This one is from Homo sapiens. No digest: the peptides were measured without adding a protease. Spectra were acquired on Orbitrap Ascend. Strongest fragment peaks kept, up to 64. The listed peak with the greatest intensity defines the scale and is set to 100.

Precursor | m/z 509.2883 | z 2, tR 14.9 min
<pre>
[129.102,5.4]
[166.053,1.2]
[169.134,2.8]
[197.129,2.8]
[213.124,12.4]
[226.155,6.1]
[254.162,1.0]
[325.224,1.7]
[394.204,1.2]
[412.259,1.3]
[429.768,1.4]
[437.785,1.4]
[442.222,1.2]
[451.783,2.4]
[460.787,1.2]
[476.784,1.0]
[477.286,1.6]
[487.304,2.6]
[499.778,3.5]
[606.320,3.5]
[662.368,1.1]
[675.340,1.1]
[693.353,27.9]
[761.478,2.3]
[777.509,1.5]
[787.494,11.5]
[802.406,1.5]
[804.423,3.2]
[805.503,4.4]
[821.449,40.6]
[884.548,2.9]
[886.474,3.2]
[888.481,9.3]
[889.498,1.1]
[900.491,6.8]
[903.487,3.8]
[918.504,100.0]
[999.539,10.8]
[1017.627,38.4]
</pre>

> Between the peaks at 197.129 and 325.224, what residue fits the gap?
gap=128.095; residue=lysine (K); residue mass=128.095

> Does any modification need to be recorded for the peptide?
No, none.

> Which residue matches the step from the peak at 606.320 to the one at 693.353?
The peaks are 87.033 apart, matching serine (S) with residue mass 87.032.

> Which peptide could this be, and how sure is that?
VPKSGRSSSL
Estimated confidence: 99%
Next best: none found

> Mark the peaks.
169.13: a2+
197.13: b2+
226.16: internal PK
325.22: b3+
412.26: b4+
606.32: y6+
675.34: y7-H2O+
693.35: y7+
804.42: y8-NH3+
821.45: y8+
886.47: b9+
900.49: y9-H2O+
918.50: y9+

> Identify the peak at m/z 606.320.
At m/z 606.320: y6+, corresponding to the last 6 residues (GRSSSL), charge 1+.

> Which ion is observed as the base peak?
Ion y9+ is the peak at m/z 918.504: the last 9 residues (PKSGRSSSL), charge 1+.